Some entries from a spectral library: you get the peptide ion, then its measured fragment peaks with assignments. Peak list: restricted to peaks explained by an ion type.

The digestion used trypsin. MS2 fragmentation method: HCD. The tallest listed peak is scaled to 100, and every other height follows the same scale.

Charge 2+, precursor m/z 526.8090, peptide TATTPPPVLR
86.095;35 [Imm-L/I]
145.096;19 [a(2)]
173.091;27 [b(2)]
175.117;9 [y(1)]
256.128;16 [b(3)-H2O]
274.137;8 [b(3)]
291.189;11 [y(5)(2+)]
339.717;47 [y(6)(2+)]
357.175;18 [b(4)-H2O]
581.371;19 [y(5)]
678.428;100 [y(6)]
779.481;16 [y(7)]
880.512;19 [y(8)]
Reliability: very strong, 99%

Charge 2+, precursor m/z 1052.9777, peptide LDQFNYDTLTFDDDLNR
136.075;17 [Imm-Y]
244.092;32 [internal DQ]
357.175;35 [b(3)]
402.243;37 [y(3)]
517.273;46 [y(4)]
632.300;52 [y(5)]
747.328;65 [y(6)]
894.397;40 [y(7)]
995.444;79 [y(8)]
1108.527;51 [y(9)]
1209.576;93 [y(10)]
1324.600;100 [y(11)]
1487.656;49 [y(12)]
1601.697;33 [y(13)]
1602.700;35 [y(13) isotope]
Reliability: very strong, 99%

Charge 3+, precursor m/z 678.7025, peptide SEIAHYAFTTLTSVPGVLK
110.071;6 [Imm-H]
120.080;16 [Imm-F]
129.102;10 [y(1)-H2O]
136.075;9 [Imm-Y]
147.113;8 [y(1)]
187.144;8 [internal TL-CO]
189.087;10 [a(2)]
197.129;13 [internal VP]
215.139;13 [internal TL]
217.082;13 [b(2)]
254.151;16 [internal VPG]
260.197;10 [y(2)]
330.168;5 [b(3)]
367.236;11 [internal PGVL]
448.288;5 [y(9)-H2O(2+)]
501.738;6 [b(9)-H2O(2+)]
513.342;100 [y(5)]
538.269;11 [b(5)]
552.267;15 [b(10)-H2O(2+)]
612.414;16 [y(6)]
672.702;6 [parent-H2O(3+)]
699.446;44 [y(7)]
701.335;15 [b(6)]
752.382;6 [b(14)-H2O(2+)]
772.369;30 [b(7)]
800.494;84 [y(8)]
913.581;9 [y(9)]
919.444;32 [b(8)]
1002.477;18 [b(9)-H2O]
1014.613;8 [y(10)]
1020.491;10 [b(9)]
1103.531;28 [b(10)-H2O]
1121.545;11 [b(10)]
Reliability: very strong, 99%